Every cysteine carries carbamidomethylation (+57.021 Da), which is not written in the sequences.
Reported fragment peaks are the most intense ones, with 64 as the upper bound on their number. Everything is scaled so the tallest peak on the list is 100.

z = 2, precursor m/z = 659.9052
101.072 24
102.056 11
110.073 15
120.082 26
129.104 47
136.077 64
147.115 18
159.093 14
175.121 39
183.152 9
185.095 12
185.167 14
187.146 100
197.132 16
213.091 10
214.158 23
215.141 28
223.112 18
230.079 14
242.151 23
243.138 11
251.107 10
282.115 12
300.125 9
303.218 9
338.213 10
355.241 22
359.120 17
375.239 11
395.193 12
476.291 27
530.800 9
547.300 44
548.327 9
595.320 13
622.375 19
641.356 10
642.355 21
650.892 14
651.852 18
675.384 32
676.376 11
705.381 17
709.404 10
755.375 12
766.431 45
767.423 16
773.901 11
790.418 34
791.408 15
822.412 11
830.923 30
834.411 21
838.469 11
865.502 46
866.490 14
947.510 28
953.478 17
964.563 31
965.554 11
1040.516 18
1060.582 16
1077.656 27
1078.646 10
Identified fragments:
101.07  a1+
175.12  y1+
214.16  a2+
242.15  b2+
338.21  b3-NH3+
355.24  b3+
622.38  y6+
650.89  parent-H2O++
709.40  y7+
766.43  y8+
865.50  y9+
964.56  y10+
1077.66  y11+
Peptide call: QLLVVGSPGPVPR
Posterior probability: 0.99
Mods: none | Formula: C60H103N17O16 | Calculated mass: 1317.7769 Da | Precursor error: +14.4 ppm | Cleavages seen: 7 of 12 | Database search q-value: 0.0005 | Source protein: Neural cell adhesion molecule L1 (L1CAM, P32004) | Protein's organism: Homo sapiens | Peptide ends: one end was not made by the enzyme | Order not shown by the fragments: Q1-L2, P8-P12

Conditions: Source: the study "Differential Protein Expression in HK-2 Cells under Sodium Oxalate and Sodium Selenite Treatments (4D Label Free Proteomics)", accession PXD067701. The sample is from Homo sapiens. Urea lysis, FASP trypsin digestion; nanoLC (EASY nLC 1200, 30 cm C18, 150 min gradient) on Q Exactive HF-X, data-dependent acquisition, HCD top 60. For digestion, trypsin was used. Fragmented using HCD.